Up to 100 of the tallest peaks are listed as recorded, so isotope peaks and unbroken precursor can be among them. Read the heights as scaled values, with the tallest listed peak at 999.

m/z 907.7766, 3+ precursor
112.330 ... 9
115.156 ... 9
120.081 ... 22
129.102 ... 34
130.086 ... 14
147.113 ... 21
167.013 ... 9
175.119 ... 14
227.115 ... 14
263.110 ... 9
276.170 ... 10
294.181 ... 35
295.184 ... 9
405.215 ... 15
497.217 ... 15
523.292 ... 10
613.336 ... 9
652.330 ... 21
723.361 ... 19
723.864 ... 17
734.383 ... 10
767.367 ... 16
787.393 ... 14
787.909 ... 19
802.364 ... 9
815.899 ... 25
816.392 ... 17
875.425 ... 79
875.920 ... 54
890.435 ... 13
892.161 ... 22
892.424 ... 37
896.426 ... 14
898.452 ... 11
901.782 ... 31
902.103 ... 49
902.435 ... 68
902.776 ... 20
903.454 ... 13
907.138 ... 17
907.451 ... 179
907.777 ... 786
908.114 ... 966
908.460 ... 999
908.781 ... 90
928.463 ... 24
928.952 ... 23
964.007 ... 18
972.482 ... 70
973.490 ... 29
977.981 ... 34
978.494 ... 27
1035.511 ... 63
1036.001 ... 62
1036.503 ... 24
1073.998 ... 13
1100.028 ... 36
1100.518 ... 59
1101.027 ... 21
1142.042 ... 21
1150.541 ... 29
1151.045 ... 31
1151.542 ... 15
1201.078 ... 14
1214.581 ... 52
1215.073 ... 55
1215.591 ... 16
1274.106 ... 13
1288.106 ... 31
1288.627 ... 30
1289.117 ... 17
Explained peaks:
m/z 147.113: y1
m/z 294.181: y2
m/z 523.292: y4
m/z 652.330: y5
m/z 767.367: y6
m/z 875.425: y15++
m/z 613.336: b6
m/z 972.482: b9
m/z 723.361: b13++
m/z 787.393: b14++
m/z 815.899: b15++
m/z 928.463: b17++
m/z 977.981: b18++
m/z 1035.511: b19++
m/z 1100.028: b20++
m/z 1150.541: b21++
m/z 1214.581: b22++
m/z 1288.106: b23++
m/z 129.102: y1-H2O
m/z 130.086: y1-NH3
m/z 276.170: y2-H2O
m/z 405.215: y3-NH3
m/z 227.115: b2-NH3
m/z 1142.042: b21-NH3++
m/z 901.782: parent-H2O+++
m/z 902.103: parent-NH3+++
m/z 907.777: parent+++
m/z 120.081: imm F
m/z 295.184: y2 M+1
m/z 723.864: b13++ M+1
m/z 875.920: y15++ M+1
m/z 902.435: parent-NH3+++ M+1
m/z 902.776: parent-NH3+++ M+2
m/z 908.114: parent+++ M+1
m/z 973.490: b9 M+1
m/z 1151.045: b21++ M+1
m/z 1151.542: b21++ M+2
m/z 1215.073: b22++ M+1
Rank 1: SRVVGNPFDSRTEQGPQVDETQFK [99%]
Precursor error: -2.7 ppm | Share of listed intensity explained: 61% | Cleavages seen: 12 of 23 | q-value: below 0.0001 | Protein match: Aldehyde dehydrogenase, mitochondrial (Aldh2, P47738) | Measured neutral mass: 2720.308 Da

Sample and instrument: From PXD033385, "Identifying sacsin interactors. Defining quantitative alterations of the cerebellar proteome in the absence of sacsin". Organisms in this study: Homo sapiens and Mus musculus. Recorded for this sample: strain: C57BL/6; material: cerebellum; genotype: Sacs knockout; extract: whole tissue lysate (8 M urea); method: Orbitrap Exploris 480. Protease used: trypsin. Fragment ions were generated by HCD.